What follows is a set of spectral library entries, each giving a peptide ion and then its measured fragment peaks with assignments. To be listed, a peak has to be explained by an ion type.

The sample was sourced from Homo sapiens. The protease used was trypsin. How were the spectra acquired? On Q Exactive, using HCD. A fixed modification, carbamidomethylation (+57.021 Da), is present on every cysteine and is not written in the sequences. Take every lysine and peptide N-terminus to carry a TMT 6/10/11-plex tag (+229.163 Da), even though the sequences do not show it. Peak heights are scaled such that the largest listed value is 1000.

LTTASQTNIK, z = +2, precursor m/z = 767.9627
230.170 , 1000 "intact tag"
315.259 , 241 "a1"
343.254 , 379 "b1"
376.276 , 517 "y1"
416.307 , 34 "a2"
444.302 , 175 "b2"
489.359 , 175 "y2"
545.348 , 183 "b3"
588.391 , 92 "a4"
603.403 , 186 "y3"
616.386 , 223 "b4"
703.419 , 141 "b5"
704.451 , 186 "y4"
758.956 , 164 "precursor-H2O²⁺"
813.469 , 41 "b6-H2O"
831.479 , 98 "b6"
832.509 , 69 "y5"
919.541 , 249 "y6"
932.527 , 105 "b7"
990.578 , 128 "y7"
1046.567 , 180 "b8"
1091.632 , 120 "y8"
1159.648 , 117 "b9"
1192.671 , 225 "y9"
Certainty: 0.99

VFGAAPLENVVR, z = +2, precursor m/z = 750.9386
120.081 , 98 "Imm-F"
158.092 , 43 "y1-NH3"
175.119 , 321 "y1"
183.149 , 38 "internal PL-CO"
211.144 , 87 "internal PL"
230.170 , 1000 "intact tag"
301.244 , 362 "a1"
329.238 , 372 "b1"
340.186 , 136 "internal PLE"
454.230 , 137 "internal PLEN"
476.307 , 113 "b2"
487.299 , 190 "y4"
533.330 , 97 "b3"
604.367 , 258 "b4"
675.402 , 461 "b5"
826.476 , 134 "y7"
885.539 , 46 "b7"
897.512 , 50 "y8"
968.551 , 50 "y9"
1025.574 , 160 "y10"
1128.628 , 98 "b9"
1172.638 , 519 "y11"
Certainty: 0.99